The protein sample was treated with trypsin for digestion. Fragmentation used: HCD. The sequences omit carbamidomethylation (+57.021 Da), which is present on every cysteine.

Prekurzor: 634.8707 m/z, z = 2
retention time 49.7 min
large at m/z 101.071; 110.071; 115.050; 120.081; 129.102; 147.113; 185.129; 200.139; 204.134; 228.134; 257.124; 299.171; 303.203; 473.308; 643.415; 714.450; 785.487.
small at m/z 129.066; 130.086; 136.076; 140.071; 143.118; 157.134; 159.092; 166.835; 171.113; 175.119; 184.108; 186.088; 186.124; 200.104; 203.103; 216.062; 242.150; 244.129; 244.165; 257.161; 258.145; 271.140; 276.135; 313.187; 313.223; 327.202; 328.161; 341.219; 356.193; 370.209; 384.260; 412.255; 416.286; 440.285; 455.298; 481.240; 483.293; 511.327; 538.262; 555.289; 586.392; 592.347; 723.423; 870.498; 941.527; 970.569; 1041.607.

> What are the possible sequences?
[+43.0058]-ALAGQAAGLGLVGK
Probability correct: 99%

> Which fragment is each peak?
101.071 immonium Q, 115.050 b1, 129.066 AG internal, 129.102 y1-H2O, 130.086 y1-NH3, 143.118 GL-CO internal, 147.113 y1, 157.134 LA-CO internal, 171.113 GL internal, 185.129 LA internal, 186.088 GQ internal, 186.124 y2-H2O, 200.104 QA internal, 200.139 a2, 204.134 y2, 228.134 b2, 242.150 LAG internal, 257.124 AGQ internal, 271.140 QAA internal, 299.171 b3, 303.203 y3, 313.187 AAGL internal, 327.202 GLVG internal, 328.161 AGQA internal, 341.219 GLGL internal, 356.193 b4, 370.209 LAGQ internal, 416.286 y4, 473.308 y5, 538.262 b6-NH3, 555.289 b6, 586.392 y6, 643.415 y7, 714.450 y8, 785.487 y9, 970.569 y11, 1041.607 y12

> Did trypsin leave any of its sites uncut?
Missed cleavages: none.